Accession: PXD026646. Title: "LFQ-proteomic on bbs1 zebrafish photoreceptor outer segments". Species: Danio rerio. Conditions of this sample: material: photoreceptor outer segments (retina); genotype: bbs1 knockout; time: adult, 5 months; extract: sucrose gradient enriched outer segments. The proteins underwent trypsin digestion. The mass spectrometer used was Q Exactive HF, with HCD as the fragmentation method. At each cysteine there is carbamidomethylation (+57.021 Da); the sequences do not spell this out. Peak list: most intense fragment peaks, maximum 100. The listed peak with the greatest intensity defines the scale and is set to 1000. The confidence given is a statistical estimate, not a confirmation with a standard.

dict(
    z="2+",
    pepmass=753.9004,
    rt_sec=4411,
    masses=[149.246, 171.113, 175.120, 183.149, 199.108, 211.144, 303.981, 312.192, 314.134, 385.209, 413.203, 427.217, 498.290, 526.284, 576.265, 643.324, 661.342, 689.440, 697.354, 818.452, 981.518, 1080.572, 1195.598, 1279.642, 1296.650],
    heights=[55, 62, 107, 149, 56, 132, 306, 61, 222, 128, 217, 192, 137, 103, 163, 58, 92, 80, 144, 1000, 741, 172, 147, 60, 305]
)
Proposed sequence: LPTDVYPVNYGLR - 0.99
Molecular formula: C70H107N17O20; Monoisotopic mass: 1505.7878 Da; Explained intensity: 85%; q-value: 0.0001; Protein: Aminopeptidase (npepps, A0A8M1NSE3); Protein positions: 10-22; Species: Danio rerio
Annotated peaks: GL internal at 171.113 | y1 at 175.120 | a2 at 183.149 | PT internal at 199.108 | b2 at 211.144 | b3 at 312.192 | PTD internal at 314.134 | PTDV internal at 413.203 | b4 at 427.217 | a5 at 498.290 | b5 at 526.284 | PTDVY internal at 576.265 | y12²⁺ at 697.354 | y7 at 818.452 | y8 at 981.518 | y9 at 1080.572 | y10 at 1195.598 | y11-NH3 at 1279.642 | y11 at 1296.650